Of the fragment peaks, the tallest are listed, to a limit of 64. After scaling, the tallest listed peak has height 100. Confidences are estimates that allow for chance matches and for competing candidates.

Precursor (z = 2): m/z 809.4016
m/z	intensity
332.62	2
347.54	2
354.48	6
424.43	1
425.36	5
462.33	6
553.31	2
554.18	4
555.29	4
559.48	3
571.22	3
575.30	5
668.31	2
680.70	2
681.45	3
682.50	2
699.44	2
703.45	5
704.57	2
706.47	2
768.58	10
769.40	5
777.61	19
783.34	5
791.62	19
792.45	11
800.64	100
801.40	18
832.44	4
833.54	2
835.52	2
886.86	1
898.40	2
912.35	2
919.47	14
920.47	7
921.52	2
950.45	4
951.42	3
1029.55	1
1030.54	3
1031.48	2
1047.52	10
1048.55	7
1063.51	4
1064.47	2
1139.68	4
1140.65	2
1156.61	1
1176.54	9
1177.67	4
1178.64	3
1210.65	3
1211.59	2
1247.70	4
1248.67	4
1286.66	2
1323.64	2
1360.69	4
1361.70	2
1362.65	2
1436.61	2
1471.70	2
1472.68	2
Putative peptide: QELAEQSEQLDSIK (0.99)
Mods: none; Monoisotopic mass: 1616.7893 Da; Intensity explained: 55%; Backbone bonds with an ion: 9 of 13; Protein's organism: Synechocystis sp.; Measured neutral mass: 1616.789 Da; Residues the ladder does not order: Q1-E2, D11-K14
Ions assigned:
mz,ion
462.33,y4
553.31,b5-H2O
554.18,b5-NH3
571.22,b5
575.30,y5
703.45,y6
704.57,y6 isotope
800.64,prec-H2O++
832.44,y7
833.54,y7 isotope
898.40,b8-NH3
919.47,y8
920.47,y8 isotope
1029.55,y9-H2O
1030.54,y9-NH3
1031.48,y9-NH3 isotope
1047.52,y9
1048.55,y9 isotope
1176.54,y10
1177.67,y10 isotope
1247.70,y11
1248.67,y11 isotope
1360.69,y12
1361.70,y12 isotope

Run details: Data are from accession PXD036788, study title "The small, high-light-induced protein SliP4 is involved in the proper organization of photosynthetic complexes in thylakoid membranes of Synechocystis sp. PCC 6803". The sample under study is from Synechocystis sp. PCC 6803. enzyme=trypsin. Measurements were performed with LTQ Orbitrap Velos as the instrument. The fragment scans are low resolution (about ±0.5 m/z).